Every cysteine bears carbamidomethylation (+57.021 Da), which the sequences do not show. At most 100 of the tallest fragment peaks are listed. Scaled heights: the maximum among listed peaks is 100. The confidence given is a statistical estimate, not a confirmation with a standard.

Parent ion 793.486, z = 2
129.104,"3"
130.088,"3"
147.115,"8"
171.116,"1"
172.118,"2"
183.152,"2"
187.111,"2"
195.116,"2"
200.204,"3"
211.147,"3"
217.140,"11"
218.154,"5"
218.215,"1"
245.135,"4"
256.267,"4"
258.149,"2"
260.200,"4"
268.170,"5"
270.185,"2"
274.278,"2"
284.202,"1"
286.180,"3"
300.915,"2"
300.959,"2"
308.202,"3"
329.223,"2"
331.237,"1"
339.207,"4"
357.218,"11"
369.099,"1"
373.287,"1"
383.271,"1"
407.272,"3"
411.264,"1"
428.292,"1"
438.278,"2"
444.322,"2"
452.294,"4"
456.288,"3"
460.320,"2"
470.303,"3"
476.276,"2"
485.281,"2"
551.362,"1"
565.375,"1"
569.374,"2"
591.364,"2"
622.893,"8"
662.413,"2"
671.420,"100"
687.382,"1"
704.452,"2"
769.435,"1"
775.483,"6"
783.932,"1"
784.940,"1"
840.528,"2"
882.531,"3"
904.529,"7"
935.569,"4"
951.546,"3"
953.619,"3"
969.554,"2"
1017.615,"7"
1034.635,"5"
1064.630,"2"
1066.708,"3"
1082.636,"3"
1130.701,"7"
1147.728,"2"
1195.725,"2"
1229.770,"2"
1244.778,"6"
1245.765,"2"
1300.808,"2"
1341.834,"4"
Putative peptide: MLPPIVSQFISLIK [uncertain]; else MIPPIVSQFISLIK [uncertain]
These differ only by I and L, which have the same mass.
Precursor neutral mass: 1584.957 Da
Ions assigned (top candidate):
129.104	y1-H2O
130.088	y1-NH3
147.115	y1
183.152	internal LP-CO
187.111	internal VS
195.116	internal PP
211.147	internal LP
217.140	a2
245.135	b2
260.200	y2
308.202	internal LPP
373.287	y3
407.272	internal PPIV
460.320	y4
622.893	y11^2+
662.413	y12-H2O^2+
671.420	y12^2+
935.569	y8
1017.615	y9-NH3
1034.635	y9
1130.701	y10-NH3
1147.728	y10
1244.778	y11
1341.834	y12

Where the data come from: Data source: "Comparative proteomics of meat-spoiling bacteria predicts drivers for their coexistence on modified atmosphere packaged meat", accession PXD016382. Protease: trypsin. Instrument: Q Exactive HF-X, HCD.